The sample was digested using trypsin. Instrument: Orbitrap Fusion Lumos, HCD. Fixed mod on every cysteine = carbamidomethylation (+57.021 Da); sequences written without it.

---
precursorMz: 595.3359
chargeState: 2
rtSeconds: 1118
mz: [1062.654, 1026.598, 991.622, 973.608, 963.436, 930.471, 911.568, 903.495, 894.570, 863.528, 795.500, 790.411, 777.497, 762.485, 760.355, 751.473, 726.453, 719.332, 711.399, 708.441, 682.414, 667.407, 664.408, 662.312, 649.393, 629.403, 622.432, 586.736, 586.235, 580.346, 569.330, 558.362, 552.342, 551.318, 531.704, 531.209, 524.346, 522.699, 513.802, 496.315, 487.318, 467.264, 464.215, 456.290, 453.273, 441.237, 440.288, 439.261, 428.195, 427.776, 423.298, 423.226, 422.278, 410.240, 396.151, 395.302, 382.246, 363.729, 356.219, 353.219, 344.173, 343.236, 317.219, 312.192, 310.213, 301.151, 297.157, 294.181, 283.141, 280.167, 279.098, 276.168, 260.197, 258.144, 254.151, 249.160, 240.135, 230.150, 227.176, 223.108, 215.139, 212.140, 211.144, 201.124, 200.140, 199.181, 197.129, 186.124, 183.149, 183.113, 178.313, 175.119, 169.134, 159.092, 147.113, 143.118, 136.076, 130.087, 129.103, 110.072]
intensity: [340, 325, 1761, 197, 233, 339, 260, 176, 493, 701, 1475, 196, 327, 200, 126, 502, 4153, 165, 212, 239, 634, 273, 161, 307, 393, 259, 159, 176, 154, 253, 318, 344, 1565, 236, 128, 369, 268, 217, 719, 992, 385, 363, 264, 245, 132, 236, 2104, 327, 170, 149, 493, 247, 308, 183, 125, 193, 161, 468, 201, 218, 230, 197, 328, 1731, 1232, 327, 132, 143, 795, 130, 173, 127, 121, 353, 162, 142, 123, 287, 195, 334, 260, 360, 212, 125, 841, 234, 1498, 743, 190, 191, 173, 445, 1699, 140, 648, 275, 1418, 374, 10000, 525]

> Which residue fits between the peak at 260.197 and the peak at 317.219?
A residue mass of 57.021, that of glycine (G), matches the observed gap of 57.022.

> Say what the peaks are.
129.103: y1-18, 726.453: y8, 136.076: Imm-Y, 513.802: y11^2, 147.113: y1, 363.729: y8^2, 130.087: y1-17, 467.264: int PAAGLG, 558.362: y6, 930.471: b10, 317.219: y3, 301.151: int N(deam)GK, 1026.598: y11, 464.215: b4, 911.568: y10, 629.403: y7, 456.290: y10^2, 410.240: int PAAGL, 279.098: b2, 427.776: y9^2, 297.157: int PAAG, 240.135: int PAA, 260.197: y2

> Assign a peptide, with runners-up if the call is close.
YN(deam)GKPAAGLGIK
Certainty: confident

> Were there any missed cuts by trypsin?
No, none.

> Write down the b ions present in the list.
b2, b4 and b10.

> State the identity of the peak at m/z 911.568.
The peak at m/z 911.568 is the ion y10, which here means the last 10 residues (GKPAAGLGIK), charge 1+.

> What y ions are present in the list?
y1, y2, y3, y6, y7, y8, y9, y10 and y11.